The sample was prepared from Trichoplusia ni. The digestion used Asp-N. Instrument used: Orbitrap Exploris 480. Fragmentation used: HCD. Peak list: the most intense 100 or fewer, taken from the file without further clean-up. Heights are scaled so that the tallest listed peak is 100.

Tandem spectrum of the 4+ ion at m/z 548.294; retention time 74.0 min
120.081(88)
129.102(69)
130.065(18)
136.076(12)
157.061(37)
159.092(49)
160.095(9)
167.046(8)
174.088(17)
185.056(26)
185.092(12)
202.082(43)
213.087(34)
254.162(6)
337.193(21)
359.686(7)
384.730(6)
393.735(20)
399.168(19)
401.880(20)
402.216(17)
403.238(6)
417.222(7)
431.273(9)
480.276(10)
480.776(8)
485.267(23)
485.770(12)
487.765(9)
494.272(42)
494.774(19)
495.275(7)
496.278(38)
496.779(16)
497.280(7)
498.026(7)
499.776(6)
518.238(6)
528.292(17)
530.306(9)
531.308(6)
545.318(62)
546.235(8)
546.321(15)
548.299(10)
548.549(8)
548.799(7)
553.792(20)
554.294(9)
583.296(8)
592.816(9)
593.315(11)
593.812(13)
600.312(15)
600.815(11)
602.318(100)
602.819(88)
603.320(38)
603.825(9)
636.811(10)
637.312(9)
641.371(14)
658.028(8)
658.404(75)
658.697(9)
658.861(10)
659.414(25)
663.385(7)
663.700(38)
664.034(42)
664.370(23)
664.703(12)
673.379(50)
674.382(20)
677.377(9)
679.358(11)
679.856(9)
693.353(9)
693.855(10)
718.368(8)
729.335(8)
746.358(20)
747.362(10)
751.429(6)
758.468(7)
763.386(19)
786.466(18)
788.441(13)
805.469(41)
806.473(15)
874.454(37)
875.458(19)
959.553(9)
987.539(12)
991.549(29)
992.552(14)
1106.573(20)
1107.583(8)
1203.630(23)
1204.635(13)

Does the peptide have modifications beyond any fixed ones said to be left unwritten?
No, nothing to report.

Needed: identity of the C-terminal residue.
Lysine, i.e. K.

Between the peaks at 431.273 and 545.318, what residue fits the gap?
The gap comes to 114.045. The residue that fits is asparagine (N), residue mass 114.043.

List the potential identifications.
- SNPRQYKIPDWFLNRQK	0.99

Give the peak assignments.
120.08 [imm. F]; 129.10 [y1-18]; 136.08 [imm. Y]; 159.09 [imm. W]; 160.10 [imm. W M+1]; 174.09 [a2]; 185.06 [b2-17]; 185.09 [int PD-28]; 202.08 [b2]; 213.09 [int PD]; 254.16 [int PR]; 399.17 [int PDW]; 401.88 [y9^3+]; 402.22 [y9^3+ M+1]; 403.24 [y6^2+]; 431.27 [y3]; 485.27 [b8-18^2+]; 485.77 [b8-18^2+ M+1]; 487.77 [y7-17^2+]; 494.27 [b8^2+]; 494.77 [b8^2+ M+1]; 495.28 [b8^2+ M+2]; 496.28 [y7^2+]; 496.78 [y7^2+ M+1]; 497.28 [y7^2+ M+2]; 498.03 [y15^4+]; 528.29 [y4-17]; 531.31 [int FLNR]; 545.32 [y4]; 546.24 [int PDWF]; 546.32 [y4 M+1]; 548.30 [parent^4+]; 548.55 [parent^4+ M+1]; 548.80 [parent^4+ M+2]; 553.79 [y8^2+]; 554.29 [y8^2+ M+1]; 583.30 [b5]; 593.32 [y9-18^2+]; 593.81 [y9-18^2+ M+1]; 600.31 [b10^2+]; 600.82 [b10^2+ M+1]; 602.32 [y9^2+]; 602.82 [y9^2+ M+1]; 603.32 [y9^2+ M+2]; 603.83 [y9^2+ M+3]; 641.37 [y5-17]; 658.40 [y5]; 658.86 [y10^2+]; 663.70 [y15^3+]; 664.03 [y15^3+ M+1]; 664.37 [y15^3+ M+2]; 664.70 [y15^3+ M+3]; 673.38 [int PRQYK]; 674.38 [int PRQYK M+1]; 693.35 [b11^2+]; 693.86 [b11^2+ M+1]; 718.37 [a6]; 729.34 [b6-17]; 746.36 [b6]; 747.36 [b6 M+1]; 786.47 [int PRQYKI]; 788.44 [y6-17]; 805.47 [y6]; 806.47 [y6 M+1]; 874.45 [b7]; 875.46 [b7 M+1]; 987.54 [b8]; 991.55 [y7]; 992.55 [y7 M+1]; 1106.57 [y8]; 1107.58 [y8 M+1]; 1203.63 [y9]; 1204.64 [y9 M+1]